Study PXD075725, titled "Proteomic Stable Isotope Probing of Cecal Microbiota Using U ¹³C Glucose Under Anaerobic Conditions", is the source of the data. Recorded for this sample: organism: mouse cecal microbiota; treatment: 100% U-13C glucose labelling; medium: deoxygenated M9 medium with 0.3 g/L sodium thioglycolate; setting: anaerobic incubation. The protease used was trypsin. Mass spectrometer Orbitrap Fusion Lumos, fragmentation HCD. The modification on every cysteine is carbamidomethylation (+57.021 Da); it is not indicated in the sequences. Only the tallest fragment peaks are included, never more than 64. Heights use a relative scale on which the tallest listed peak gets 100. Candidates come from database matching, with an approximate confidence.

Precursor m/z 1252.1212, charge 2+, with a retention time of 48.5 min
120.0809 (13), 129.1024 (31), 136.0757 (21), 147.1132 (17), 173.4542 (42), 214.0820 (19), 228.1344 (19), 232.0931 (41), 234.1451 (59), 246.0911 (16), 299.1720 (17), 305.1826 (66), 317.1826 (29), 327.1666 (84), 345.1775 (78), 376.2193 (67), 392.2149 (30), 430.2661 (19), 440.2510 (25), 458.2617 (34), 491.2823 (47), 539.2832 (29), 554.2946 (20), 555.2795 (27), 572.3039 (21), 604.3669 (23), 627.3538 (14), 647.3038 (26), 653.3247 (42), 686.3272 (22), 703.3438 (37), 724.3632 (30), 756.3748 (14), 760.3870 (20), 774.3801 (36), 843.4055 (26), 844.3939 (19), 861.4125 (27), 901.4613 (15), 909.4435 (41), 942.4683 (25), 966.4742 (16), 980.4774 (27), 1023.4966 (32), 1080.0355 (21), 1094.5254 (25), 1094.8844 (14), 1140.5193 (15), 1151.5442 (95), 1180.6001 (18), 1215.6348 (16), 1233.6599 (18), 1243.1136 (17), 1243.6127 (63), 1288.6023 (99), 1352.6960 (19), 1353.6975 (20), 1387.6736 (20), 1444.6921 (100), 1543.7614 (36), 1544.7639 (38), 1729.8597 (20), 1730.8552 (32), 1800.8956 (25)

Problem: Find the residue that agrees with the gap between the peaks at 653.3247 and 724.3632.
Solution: Taking the difference yields 71.0385, in agreement with alanine (A), residue mass 71.0371.

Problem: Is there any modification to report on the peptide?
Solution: No.

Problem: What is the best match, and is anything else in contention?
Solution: SGSIINMASVVGVHGNAGQANYAASK - firm

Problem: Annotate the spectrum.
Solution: 147.1132 (y1), 234.1451 (y2), 305.1826 (y3), 376.2193 (y4), 539.2832 (y5), 653.3247 (y6), 724.3632 (y7), 909.4435 (y9), 980.4774 (y10), 1094.5254 (y11), 1151.5442 (y12), 1288.6023 (y13), 1387.6736 (y14), 1444.6921 (y15), 1543.7614 (y16), 1729.8597 (y18), 1800.8956 (y19), 966.4742 (y20^2+), 1023.4966 (y21^2+), 1080.0355 (y22^2+), 232.0931 (b3), 345.1775 (b4), 458.2617 (b5), 572.3039 (b6), 703.3438 (b7), 774.3801 (b8), 861.4125 (b9), 1215.6348 (b13), 1352.6960 (b14), 129.1024 (y1-18), 214.0820 (b3-18), 327.1666 (b4-18), 440.2510 (b5-18), 554.2946 (b6-18), 555.2795 (b6-17), 756.3748 (b8-18), 843.4055 (b9-18), 844.3939 (b9-17), 942.4683 (b10-18), 317.1826 (a4), 430.2661 (a5), 1243.1136 (p-18^2+), 1243.6127 (p-17^2+), 228.1344 (internal-IN), 246.0911 (internal-NM), 136.0757 (imm. Y), 1353.6975 (b14 isotope), 1544.7639 (y16 isotope), 1730.8552 (y18 isotope)

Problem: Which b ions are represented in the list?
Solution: b3, b4, b5, b6, b7, b8, b9, b13 and b14.

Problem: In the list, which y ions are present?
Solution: y1, y2, y3, y4, y5, y6, y7, y9, y10, y11, y12, y13, y14, y15, y16, y18, y19, y20, y21 and y22.

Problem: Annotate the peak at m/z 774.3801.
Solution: It is b8 at m/z 774.3801: the first 8 residues (SGSIINMA), charge 1+.

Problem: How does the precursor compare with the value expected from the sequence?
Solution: -0.3 ppm, based on a calculated m/z of 1252.1215.